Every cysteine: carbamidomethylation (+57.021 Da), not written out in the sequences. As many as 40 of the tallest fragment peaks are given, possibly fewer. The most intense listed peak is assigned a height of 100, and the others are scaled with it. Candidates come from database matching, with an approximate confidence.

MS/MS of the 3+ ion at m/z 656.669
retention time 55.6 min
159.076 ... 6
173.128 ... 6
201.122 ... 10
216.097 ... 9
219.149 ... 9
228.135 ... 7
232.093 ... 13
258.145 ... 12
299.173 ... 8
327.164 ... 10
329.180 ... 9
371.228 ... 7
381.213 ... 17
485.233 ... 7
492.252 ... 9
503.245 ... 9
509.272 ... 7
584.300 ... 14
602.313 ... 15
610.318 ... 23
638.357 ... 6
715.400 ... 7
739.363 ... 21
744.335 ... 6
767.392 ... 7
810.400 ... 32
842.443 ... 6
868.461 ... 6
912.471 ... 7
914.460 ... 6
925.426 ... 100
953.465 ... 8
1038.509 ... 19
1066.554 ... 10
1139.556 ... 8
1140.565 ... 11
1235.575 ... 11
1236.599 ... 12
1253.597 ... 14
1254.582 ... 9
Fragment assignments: y3 (381.213) | y4 (509.272) | y5 (610.318) | y6 (739.363) | y7 (810.400) | y8 (925.426) | y9 (1038.509) | y10 (1139.556) | y11 (1253.597) | y17 2+ (912.471) | b3 (232.093) | b6 (503.245) | b7 (602.313) | b8 (715.400) | b4-H2O (327.164) | b6-H2O (485.233) | b7-H2O (584.300) | internal SA (159.076) | internal SL-CO (173.128) | internal SL (201.122) | internal NT (216.097) | internal IN (228.135) | internal GSL (258.145) | internal INT (329.180) | internal LSAV (371.228) | y10 M+1 (1140.565)
Putative IDs:
1) SGSLSAVINTLDAETQSFK - 0.99
Chemical formula: C84H138N22O32
Bonds covered: 13 of 18
From protein: Midasin (MDN1, Q12019)
Measured neutral mass: 1966.985 Da
Stretches of unproven order: S1-G2, L4-A6, S17-K19

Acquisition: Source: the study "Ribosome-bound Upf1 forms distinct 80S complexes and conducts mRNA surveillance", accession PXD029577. Sample from Saccharomyces cerevisiae. Sample conditions: method: Orbitrap Fusion Lumos, C-terminal FLAG tag dataset. Protease used: trypsin.